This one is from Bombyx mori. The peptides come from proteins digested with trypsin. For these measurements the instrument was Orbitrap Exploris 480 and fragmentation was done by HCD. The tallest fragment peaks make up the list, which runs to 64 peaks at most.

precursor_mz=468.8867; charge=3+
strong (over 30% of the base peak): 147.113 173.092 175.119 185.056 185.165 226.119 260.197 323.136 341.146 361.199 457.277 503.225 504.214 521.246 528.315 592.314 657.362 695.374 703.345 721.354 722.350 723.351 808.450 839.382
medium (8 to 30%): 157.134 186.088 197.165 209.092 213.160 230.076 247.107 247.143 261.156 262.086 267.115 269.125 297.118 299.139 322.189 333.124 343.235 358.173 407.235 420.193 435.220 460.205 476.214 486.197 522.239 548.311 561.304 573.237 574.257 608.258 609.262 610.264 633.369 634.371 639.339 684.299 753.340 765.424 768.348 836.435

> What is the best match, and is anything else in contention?
DNKYYEANM(ox)IK (high, 99%)

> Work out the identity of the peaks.
147.11	y1
592.31	y5
528.32	y5-CH4SO
721.35	y6
457.28	y4-CH4SO
503.23	b4-H2O
504.21	b4-NH3
657.36	y6-CH4SO
260.20	y2
341.15	b3-NH3
703.35	y6-H2O
333.12	internal ANM(ox)
358.17	b3
407.24	y3
684.30	b5
343.24	y3-CH4SO
230.08	b2
573.24	b9 2+

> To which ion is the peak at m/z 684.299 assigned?
The ion observed at m/z 684.299 is b5. It represents the first 5 residues (DNKYY), charge 1+.

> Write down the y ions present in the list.
y1, y2, y3, y5 and y6.

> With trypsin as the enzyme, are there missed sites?
Cleavage did not occur after K3; the total is 1.

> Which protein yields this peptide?
Vitellogenin (VG, Q27309), residues 969 to 979 (shared; other genes: 1).